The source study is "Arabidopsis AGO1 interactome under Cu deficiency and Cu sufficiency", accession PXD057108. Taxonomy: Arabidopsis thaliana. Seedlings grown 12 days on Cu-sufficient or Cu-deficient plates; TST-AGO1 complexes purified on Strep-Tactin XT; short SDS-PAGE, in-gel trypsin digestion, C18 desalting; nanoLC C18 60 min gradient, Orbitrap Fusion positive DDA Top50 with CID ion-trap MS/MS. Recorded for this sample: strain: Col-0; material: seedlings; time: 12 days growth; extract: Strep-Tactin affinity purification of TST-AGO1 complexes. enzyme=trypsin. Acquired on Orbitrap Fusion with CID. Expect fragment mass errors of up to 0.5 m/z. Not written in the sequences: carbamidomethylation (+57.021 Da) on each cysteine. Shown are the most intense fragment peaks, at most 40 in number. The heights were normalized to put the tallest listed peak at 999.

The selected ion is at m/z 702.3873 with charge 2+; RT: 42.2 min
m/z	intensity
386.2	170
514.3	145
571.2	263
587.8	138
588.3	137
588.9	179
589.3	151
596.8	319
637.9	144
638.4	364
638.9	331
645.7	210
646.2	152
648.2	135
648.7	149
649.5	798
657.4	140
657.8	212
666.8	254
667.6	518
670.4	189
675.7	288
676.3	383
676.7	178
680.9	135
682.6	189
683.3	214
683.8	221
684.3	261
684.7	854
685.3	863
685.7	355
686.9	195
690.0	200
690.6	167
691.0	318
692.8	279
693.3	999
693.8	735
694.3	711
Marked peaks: y3 +NPR at 386.2, y4 +K at 514.3, y5 +G at 571.2, y6 +L at 684.3, b5-H2O at 589.3, prec-H2O++ at 693.3
Sequence: SQIDYILGKNPR
How sure: low
Next best: ISEALYVNKNPR, very low; QSIDYILGKNPR, very low
Precursor neutral mass: 1402.760 Da